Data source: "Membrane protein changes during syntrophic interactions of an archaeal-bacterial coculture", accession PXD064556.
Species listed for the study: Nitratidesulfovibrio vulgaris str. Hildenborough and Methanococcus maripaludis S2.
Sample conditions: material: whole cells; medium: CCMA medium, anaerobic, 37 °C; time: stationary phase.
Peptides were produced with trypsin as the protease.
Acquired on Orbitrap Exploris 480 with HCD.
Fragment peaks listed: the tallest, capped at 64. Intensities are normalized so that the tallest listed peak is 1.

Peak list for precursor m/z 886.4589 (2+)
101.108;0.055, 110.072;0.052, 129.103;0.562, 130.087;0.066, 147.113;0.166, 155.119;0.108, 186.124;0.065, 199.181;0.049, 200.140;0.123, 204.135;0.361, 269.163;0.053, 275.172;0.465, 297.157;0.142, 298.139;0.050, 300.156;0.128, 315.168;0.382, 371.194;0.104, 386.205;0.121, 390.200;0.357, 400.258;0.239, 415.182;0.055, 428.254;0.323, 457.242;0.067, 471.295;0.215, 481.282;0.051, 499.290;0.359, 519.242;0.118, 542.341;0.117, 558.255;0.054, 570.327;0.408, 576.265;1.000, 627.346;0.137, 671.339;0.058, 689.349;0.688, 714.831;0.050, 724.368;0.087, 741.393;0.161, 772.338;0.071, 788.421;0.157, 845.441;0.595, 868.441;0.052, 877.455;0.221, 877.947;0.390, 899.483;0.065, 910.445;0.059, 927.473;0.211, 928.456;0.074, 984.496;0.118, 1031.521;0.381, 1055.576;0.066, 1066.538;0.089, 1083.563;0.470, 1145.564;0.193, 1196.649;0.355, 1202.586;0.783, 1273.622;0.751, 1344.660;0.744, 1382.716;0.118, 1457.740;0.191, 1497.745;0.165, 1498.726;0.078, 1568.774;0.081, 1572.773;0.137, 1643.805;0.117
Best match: KADIAAGNWGVIGEDAGK [99%]
PTMs: none
Elemental formula: C77H122N22O26
Calculated mass: 1770.8901 Da
Precursor neutral mass: 1770.903 Da
Residues the ladder does not order: none
Ions assigned: 147.113 y1 +K, 204.135 y2 +G, 275.172 y3 +A, 390.200 y4 +D, 519.242 y5 +E, 576.265 y6 +G, 689.349 y7 +I, 788.421 y8 +V, 845.441 y9 +G, 1031.521 y10 +W, 1145.564 y11 +N, 1202.586 y12 +G, 1273.622 y13 +A, 1344.660 y14 +A, 1457.740 y15 +I, 1572.773 y16 +D, 1643.805 y17 +A, 200.140 b2 +KA, 315.168 b3 +D, 428.254 b4 +I, 499.290 b5 +A, 570.327 b6 +A, 627.346 b7 +G, 741.393 b8 +N, 927.473 b9 +W, 984.496 b10 +G, 1083.563 b11 +V, 1196.649 b12 +I, 1382.716 b14 +GE, 1497.745 b15 +D, 1568.774 b16 +A, 129.103 y1-H2O, 130.087 y1-NH3, 186.124 y2-H2O, 558.255 y6-H2O, 671.339 y7-H2O, 297.157 b3-H2O, 298.139 b3-NH3, 481.282 b5-H2O, 724.368 b8-NH3, 910.445 b9-NH3, 1066.538 b11-NH3, 101.108 a1, 400.258 a4, 471.295 a5, 899.483 a9, 877.455 parent-H2O²⁺, 877.947 parent-NH3²⁺, 300.156 int(ADI), 371.194 int(ADIA), 415.182 int(IGED)